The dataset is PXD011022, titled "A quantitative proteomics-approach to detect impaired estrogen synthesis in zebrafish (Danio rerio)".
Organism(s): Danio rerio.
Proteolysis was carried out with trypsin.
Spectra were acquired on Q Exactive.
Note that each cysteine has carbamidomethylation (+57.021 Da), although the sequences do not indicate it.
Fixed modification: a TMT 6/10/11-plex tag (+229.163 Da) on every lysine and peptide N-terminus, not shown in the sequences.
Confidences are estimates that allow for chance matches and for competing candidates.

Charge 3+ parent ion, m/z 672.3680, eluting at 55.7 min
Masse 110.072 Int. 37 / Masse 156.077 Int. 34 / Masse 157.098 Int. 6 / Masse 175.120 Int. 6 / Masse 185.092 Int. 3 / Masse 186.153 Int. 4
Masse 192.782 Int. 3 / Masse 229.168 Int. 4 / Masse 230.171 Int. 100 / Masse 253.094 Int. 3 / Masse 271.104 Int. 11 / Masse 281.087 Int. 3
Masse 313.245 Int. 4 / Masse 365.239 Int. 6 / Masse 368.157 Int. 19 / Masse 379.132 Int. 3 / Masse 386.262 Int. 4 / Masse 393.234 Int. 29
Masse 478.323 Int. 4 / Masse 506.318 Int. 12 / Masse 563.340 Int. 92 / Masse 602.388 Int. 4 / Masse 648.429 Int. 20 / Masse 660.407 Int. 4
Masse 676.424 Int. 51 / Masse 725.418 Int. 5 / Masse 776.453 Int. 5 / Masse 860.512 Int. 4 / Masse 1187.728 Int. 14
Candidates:
1) YLGLPSEGPFKPDH, probability 0.99
Modifications: only the fixed ones; Chemical formula: C89[13C]8H145N19[15N]2O25; Monoisotopic mass: 2014.0930 Da; Explained intensity: 89%; Bond coverage: 9 of 13; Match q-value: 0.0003; From protein: adenosylhomocysteinase (ahcy, Q803T5); Peptide ends: one end was not made by the enzyme
Assignments:
ion	m/z
immonium H	110.072
y(1)	156.077
int. PS-CO	157.098
int. PS	185.092
tag ion	230.171
y(2)-H2O	253.094
y(2)	271.104
a(1)	365.239
y(3)	368.157
b(1)	393.234
a(2)	478.323
b(2)	506.318
b(3)	563.340
int. PFK	602.388
a(4)	648.429
b(4)	676.424
y(4)	725.418
b(6)	860.512